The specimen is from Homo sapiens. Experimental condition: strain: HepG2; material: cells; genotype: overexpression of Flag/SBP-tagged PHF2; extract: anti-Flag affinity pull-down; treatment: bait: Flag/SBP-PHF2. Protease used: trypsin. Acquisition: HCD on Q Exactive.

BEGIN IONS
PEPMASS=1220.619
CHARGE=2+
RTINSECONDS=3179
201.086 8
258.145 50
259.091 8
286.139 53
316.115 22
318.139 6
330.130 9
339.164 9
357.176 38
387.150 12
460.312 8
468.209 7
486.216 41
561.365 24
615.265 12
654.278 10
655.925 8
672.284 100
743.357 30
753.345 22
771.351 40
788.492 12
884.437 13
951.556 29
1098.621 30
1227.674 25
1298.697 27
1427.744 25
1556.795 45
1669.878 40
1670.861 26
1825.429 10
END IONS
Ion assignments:
201.086  int. AE
258.145  a(2)
259.091  int. EE
286.139  b(2)
316.115  int. EEG
330.130  int. AEE
339.164  b(3)-H2O
357.176  b(3)
387.150  int. AEEG
460.312  y(4)
468.209  b(4)-H2O
486.216  b(4)
561.365  y(5)
615.265  b(5)
654.278  b(6)-H2O
672.284  b(6)
743.357  a(7)
753.345  b(7)-H2O
771.351  b(7)
788.492  y(7)
884.437  b(8)
951.556  y(8)
1098.621  y(9)
1227.674  y(10)
1298.697  y(11)
1427.744  y(12)
1556.795  y(13)
1669.878  y(14)
Sequences that fit:
1) [+57.0215]-DLAEEGVLEEAEFYNITSLIK (0.65)
2) D[+57.0215]LAEEGVLEEAEFYNITSLIK (0.10)
Measured neutral mass: 2439.223 Da